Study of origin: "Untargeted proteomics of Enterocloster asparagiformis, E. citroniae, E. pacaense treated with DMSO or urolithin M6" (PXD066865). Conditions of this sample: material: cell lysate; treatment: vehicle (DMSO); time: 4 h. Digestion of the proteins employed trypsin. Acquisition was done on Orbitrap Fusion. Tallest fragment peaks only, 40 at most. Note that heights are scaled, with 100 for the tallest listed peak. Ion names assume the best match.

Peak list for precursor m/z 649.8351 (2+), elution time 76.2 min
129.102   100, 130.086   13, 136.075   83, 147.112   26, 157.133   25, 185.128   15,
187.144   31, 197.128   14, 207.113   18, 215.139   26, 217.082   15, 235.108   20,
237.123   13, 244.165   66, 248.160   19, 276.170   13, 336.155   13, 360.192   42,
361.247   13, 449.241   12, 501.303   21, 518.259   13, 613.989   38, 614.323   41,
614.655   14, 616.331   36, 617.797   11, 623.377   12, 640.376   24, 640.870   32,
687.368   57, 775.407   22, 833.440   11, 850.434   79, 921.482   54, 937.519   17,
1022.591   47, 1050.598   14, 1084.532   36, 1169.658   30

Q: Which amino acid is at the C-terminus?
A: Residue: lysine (K).

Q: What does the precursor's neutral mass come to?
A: The calculation (m/z − 1.00728) × 2 returns 1297.656 Da.

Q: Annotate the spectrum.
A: y1-H2O = 129.102; imm. Y = 136.075; y8 = 850.434; y2 = 244.165; y7 = 687.368; b3-H2O = 360.192; y10 = 1084.532; y6 = 616.331; a2 = 187.144; b2 = 215.139; y1 = 147.112; y5 = 501.303; internal-YA = 235.108; internal-YA-CO = 207.113; b2-H2O = 197.128; internal-TYA = 336.155; y1-NH3 = 130.086; b4 = 449.241

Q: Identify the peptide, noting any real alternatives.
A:
1. LTYAYAN[Deamidated]ASVPK, probability 99%

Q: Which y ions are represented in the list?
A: y1, y2, y5, y6, y7, y8 and y10.

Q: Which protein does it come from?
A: Acetyl-CoA carboxylase carboxyltransferase component (ABID13_002804, A0A3E2VK74, Enterocloster citroniae), residues 353 to 364; number of other genes with the same peptide: 2.

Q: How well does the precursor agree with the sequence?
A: That is an error of +0.2 ppm, since the calculated m/z is 649.8350.